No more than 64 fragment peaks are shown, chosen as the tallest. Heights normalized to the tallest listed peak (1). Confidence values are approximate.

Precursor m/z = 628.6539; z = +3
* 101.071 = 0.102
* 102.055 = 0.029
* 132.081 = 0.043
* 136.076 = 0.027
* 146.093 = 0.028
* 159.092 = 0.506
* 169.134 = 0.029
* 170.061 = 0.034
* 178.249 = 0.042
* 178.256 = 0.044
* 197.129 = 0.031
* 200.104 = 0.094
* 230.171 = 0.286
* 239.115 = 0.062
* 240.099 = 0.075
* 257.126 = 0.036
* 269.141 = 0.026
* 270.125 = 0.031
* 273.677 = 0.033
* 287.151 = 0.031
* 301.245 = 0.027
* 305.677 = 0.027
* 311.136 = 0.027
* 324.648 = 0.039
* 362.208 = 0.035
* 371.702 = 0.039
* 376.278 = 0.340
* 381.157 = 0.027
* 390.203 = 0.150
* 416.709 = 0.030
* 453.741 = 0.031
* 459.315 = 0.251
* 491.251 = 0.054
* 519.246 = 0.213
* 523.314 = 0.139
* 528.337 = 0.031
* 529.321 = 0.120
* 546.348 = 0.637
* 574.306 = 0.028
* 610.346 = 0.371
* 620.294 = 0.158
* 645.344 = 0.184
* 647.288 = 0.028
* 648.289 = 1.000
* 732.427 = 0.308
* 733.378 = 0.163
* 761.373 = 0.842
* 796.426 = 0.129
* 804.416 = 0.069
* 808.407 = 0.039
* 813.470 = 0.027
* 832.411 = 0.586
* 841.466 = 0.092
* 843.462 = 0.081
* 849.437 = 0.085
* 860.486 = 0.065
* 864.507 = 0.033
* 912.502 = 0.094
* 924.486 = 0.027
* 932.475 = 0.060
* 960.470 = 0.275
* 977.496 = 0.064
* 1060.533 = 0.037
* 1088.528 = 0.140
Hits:
  (tmt)-C(cam)EELAQQWSM(ox)K(tmt)	99%
Precursor error: +4.0 ppm
Bonds covered: 10 of 10
Protein: Type I-B CRISPR-associated protein Cas8b/Csh1 (Dhaf_3939, B8FSG5)
Precursor neutral mass: 1882.940 Da
Marked peaks:
* 101.071 = 0.102 [immonium Q]
* 102.055 = 0.029 [immonium E]
* 132.081 = 0.043 [?]
* 136.076 = 0.027 [?]
* 146.093 = 0.028 [?]
* 159.092 = 0.506 [immonium W]
* 169.134 = 0.029 [?]
* 170.061 = 0.034 [?]
* 178.249 = 0.042 [?]
* 178.256 = 0.044 [?]
* 197.129 = 0.031 [?]
* 200.104 = 0.094 [int AQ]
* 230.171 = 0.286 [tag ion]
* 239.115 = 0.062 [?]
* 240.099 = 0.075 [?]
* 257.126 = 0.036 [int QQ]
* 269.141 = 0.026 [?]
* 270.125 = 0.031 [?]
* 273.677 = 0.033 [y3-CH4SO 2+]
* 287.151 = 0.031 [?]
* 301.245 = 0.027 [?]
* 305.677 = 0.027 [y3 2+]
* 311.136 = 0.027 [?]
* 324.648 = 0.039 [?]
* 362.208 = 0.035 [a1]
* 371.702 = 0.039 [?]
* 376.278 = 0.340 [y1]
* 381.157 = 0.027 [?]
* 390.203 = 0.150 [b1]
* 416.709 = 0.030 [?]
* 453.741 = 0.031 [y5-H2O 2+]
* 459.315 = 0.251 [y2-CH4SO]
* 491.251 = 0.054 [a2]
* 519.246 = 0.213 [b2]
* 523.314 = 0.139 [y2]
* 528.337 = 0.031 [?]
* 529.321 = 0.120 [?]
* 546.348 = 0.637 [y3-CH4SO]
* 574.306 = 0.028 [?]
* 610.346 = 0.371 [y3]
* 620.294 = 0.158 [a3]
* 645.344 = 0.184 [?]
* 647.288 = 0.028 [?]
* 648.289 = 1.000 [b3]
* 732.427 = 0.308 [y4-CH4SO]
* 733.378 = 0.163 [a4]
* 761.373 = 0.842 [b4]
* 796.426 = 0.129 [y4]
* 804.416 = 0.069 [a5]
* 808.407 = 0.039 [?]
* 813.470 = 0.027 [?]
* 832.411 = 0.586 [b5]
* 841.466 = 0.092 [?]
* 843.462 = 0.081 [?]
* 849.437 = 0.085 [?]
* 860.486 = 0.065 [y5-CH4SO]
* 864.507 = 0.033 [?]
* 912.502 = 0.094 [?]
* 924.486 = 0.027 [y5]
* 932.475 = 0.060 [a6]
* 960.470 = 0.275 [b6]
* 977.496 = 0.064 [?]
* 1060.533 = 0.037 [a7]
* 1088.528 = 0.140 [b7]

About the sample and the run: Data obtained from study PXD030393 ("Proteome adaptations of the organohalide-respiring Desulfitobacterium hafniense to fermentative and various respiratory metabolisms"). Biological source: Desulfitobacterium hafniense DCB-2. Sample conditions: strain: DCB-2; material: cells; extract: OFF-Gel peptide fraction; fraction: 02. Proteolytic enzyme: trypsin. The measurements used Orbitrap Fusion Lumos as the mass spectrometer and HCD for fragmentation.